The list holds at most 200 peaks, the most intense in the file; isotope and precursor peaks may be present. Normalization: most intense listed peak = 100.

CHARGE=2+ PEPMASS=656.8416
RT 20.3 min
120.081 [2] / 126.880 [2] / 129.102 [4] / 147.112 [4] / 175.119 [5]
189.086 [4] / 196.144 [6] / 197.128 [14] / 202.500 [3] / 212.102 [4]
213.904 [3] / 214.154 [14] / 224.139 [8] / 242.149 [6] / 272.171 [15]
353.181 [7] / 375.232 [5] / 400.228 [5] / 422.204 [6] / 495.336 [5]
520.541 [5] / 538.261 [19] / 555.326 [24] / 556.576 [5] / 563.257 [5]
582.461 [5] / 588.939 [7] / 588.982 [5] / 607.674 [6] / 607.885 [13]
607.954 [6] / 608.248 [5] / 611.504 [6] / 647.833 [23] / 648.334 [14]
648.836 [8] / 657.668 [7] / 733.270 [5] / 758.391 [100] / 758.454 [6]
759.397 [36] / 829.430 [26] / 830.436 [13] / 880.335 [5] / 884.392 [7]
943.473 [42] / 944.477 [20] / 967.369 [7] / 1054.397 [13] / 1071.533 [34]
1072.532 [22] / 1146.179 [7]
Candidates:
#1 QLQNAPNFQPR | very high, 99%
Mods: none
Precursor mass error: +0.2 ppm
Intensity explained: 67%
Protein: Uncharacterized protein (SS50377_12449, V6M2I3)
Location: 494-504
Observed mass: 1311.669 Da
Residues whose order the peaks leave open: Q1-L2, P6-F8
Assignments:
758.39	y6
943.47	y8
759.40	y6 13C
1071.53	y9
829.43	y7
647.83	parent-H2O++
1072.53	y9 13C
944.48	y8 13C
538.26	b5-NH3
272.17	y2
214.15	a2
648.33	parent-H2O++ 13C
830.44	y7 13C
224.14	b2-H2O
648.84	parent-H2O++ 13C2
353.18	b3-NH3
242.15	b2
175.12	y1
400.23	y3
212.10	internal PN
120.08	imm. F

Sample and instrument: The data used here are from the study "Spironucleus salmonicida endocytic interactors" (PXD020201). Sample species: Spironucleus salmonicida. The sample: extract: native anti-HA co-immunoprecipitation eluate. Protein digestion was performed with trypsin. Mass spectrometer used: Orbitrap Fusion Lumos.